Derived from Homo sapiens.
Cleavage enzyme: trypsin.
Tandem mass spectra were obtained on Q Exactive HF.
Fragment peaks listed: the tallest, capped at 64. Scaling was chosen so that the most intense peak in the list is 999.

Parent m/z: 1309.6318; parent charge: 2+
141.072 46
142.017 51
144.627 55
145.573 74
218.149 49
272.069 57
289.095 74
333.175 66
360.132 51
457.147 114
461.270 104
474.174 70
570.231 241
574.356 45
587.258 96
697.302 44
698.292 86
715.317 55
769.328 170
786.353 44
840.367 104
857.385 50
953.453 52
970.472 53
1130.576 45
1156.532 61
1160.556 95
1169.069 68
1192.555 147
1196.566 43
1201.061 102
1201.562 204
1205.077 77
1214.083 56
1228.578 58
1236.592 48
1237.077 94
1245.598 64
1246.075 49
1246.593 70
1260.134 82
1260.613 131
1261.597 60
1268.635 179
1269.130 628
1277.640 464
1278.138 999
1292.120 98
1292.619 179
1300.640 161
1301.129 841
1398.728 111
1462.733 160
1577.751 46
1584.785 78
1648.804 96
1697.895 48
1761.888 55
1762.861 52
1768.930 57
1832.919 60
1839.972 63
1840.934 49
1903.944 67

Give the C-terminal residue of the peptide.
K (lysine).

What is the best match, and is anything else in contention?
{"QC[Carbamidomethyl]ANLQAAIADAEQRGEM[Oxidation]ALKDAK": 0.90}

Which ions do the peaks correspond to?
  1278.14 precursor-64^2+ isotope
  1301.13 precursor-17^2+
  1277.64 precursor-64^2+
  570.23 b_5-17
  1201.56 b_22^2+ isotope
  769.33 b_7-17
  1462.73 y_13
  1192.56 b_22-17^2+
  457.15 b_4-17
  1398.73 y_13-64
  840.37 b_8-17
  461.27 y_4
  1201.06 b_22^2+
  587.26 b_5
  698.29 b_6-17
  1584.79 y_15-64
  289.10 b_2
  474.17 b_4
  1903.94 y_18
  333.18 y_3
  1245.60 y_23^2+
  1156.53 b_11
  1832.92 y_17
  272.07 b_2-17
  715.32 b_6
  970.47 b_9
  953.45 b_9-17
  360.13 b_3
  857.39 b_8
  218.15 y_2
  1577.75 y_14
  574.36 y_5
  786.35 b_7
  697.30 b_6-18

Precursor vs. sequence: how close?
Since the calculated m/z is 1309.6367, the error works out to -3.7 ppm.

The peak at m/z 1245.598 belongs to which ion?
m/z 1245.598: y_23^2+, the last 23 residues (CANLQAAIADAEQRGEMALKDAK), charge 2+.

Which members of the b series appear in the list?
b2, b3, b4, b5, b6, b7, b8, b9, b11 and b22.

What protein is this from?
Keratin, type II cytoskeletal 6A (KRT6A, P02538), residues 401 to 424; the same sequence is also encoded elsewhere (other genes: 1).